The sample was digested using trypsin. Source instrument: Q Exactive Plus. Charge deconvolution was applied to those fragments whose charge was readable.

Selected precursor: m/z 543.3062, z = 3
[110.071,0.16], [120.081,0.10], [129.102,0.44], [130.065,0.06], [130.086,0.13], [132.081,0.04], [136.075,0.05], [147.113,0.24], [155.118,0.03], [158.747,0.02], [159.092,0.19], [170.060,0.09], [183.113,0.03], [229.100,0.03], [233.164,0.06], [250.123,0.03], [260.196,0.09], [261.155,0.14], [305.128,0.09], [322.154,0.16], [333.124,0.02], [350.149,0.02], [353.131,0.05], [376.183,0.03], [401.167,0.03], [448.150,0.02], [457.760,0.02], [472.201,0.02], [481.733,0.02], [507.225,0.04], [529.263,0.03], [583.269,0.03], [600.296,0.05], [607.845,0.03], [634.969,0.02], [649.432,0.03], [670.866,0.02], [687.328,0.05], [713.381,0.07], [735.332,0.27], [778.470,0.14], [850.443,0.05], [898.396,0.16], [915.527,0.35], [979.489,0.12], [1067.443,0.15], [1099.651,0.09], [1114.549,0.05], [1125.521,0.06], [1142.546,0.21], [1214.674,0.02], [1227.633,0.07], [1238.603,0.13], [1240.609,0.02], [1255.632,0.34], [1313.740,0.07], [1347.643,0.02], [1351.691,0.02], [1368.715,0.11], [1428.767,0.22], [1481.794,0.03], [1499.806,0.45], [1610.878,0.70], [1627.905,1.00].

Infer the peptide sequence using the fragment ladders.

Precursor (3+) at m/z 543.3062: neutral mass 1626.897 Da.

y series from the C-terminal end, starting value H2O + H+ (19.018):
y1 147.113: +128.095 = K
y2 260.196: +113.083 = L/I
y ion 649.432: +389.236 = an unassigned stretch
y ion 778.470: +129.038 = E
y ion 915.527: +137.057 = H
y ion 1099.651: +184.124 = maybe A + L/I; order not shown
y ion 1214.674: +115.023 = D
y ion 1313.740: +99.066 = V
y ion 1428.767: +115.027 = D
y ion 1499.806: +71.039 = A
The gap from the last y ion to the whole peptide (MH+) is 128.10, which corresponds to K

b fragments, read from the N-terminus, starting with one proton (1.007):
b ion 529.263: +528.256 = an unassigned stretch
b ion 600.296: +71.033 = A
b ion 713.381: +113.085 = L/I
b ion 850.443: +137.062 = H
b ion 979.489: +129.046 = E
b ion 1142.546: +163.057 = Y
b ion 1255.632: +113.086 = L/I
b ion 1368.715: +113.083 = L/I
b ion 1481.794: +113.079 = L/I
What is left from the last b ion to MH+ less water: 128.10 = K

KADVDAIHEYLLLK is the matched peptide, and its calculated mass is 1626.898 Da. These steps cannot tell L from I.

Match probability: 99%
Labelled peaks: precursor = 1627.905 | y13 = 1499.806 | y1-H2O = 129.102 | y7 = 915.527 | b11 = 1255.632 | y1 = 147.113 | y12 = 1428.767 | b10 = 1142.546 | imm(H) = 110.071 | y6 = 778.470 | b11-NH3 = 1238.603 | y1-NH3 = 130.086 | b9 = 979.489 | b12 = 1368.715 | y2 = 260.196 | y9 = 1099.651 | y11 = 1313.740 | a11 = 1227.633 | b7 = 713.381 | b10-NH3 = 1125.521 | b6 = 600.296 | b8 = 850.443 | imm(Y) = 136.075 | a10 = 1114.549 | y5 = 649.432 | b6-NH3 = 583.269 | y10++ = 607.845 | b5 = 529.263 | b2-NH3 = 183.113 | b13 = 1481.794 | ADVD internal = 401.167 | b12-NH3 = 1351.691 | b9-NH3++ = 481.733 | y10 = 1214.674